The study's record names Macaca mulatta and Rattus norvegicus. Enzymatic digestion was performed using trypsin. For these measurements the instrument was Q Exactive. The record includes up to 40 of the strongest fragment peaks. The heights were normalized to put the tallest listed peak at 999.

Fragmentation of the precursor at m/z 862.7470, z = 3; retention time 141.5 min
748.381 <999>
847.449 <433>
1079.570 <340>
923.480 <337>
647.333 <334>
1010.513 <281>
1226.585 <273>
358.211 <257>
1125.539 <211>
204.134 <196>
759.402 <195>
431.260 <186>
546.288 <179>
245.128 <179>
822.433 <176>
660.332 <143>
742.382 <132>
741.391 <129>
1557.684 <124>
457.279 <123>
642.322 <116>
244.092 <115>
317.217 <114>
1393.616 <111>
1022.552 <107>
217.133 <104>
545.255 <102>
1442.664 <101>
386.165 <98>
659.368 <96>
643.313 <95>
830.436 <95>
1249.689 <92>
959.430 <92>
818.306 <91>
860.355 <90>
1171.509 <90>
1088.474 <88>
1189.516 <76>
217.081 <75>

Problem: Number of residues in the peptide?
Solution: The peptide is 24 residues long.

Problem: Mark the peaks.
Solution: y2 204.134; internal SE 217.081; internal PF-CO 217.133; internal QD 244.092; internal PF 245.128; y3 317.217; internal PFL 358.211; internal AAQD 386.165; y4 431.260; internal PFLV 457.279; y5 546.288; b6-H2O 642.322; b6-NH3 643.313; y6 647.333; b6 660.332; b7-H2O 741.391; b7-NH3 742.382; y7 748.381; b7 759.402; b8 830.436; y8 847.449; y9 1010.513; y10 1125.539; y11 1226.585; y13 1442.664; y14 1557.684

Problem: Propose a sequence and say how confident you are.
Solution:
  TSNPFLVAAQDSETDYVTTDNLGK | confident, 99%
Probable co-eluting peptide: KTEEAGDEVETFGLGVTYEQALAK, 3+, precursor 862.43. Ions: y6 659.368; y7 822.433; b8 860.355; y8 923.480; b9 959.430; y9 1022.552; y10 1079.570; b10 1088.474; b11 1189.516; b13 1393.616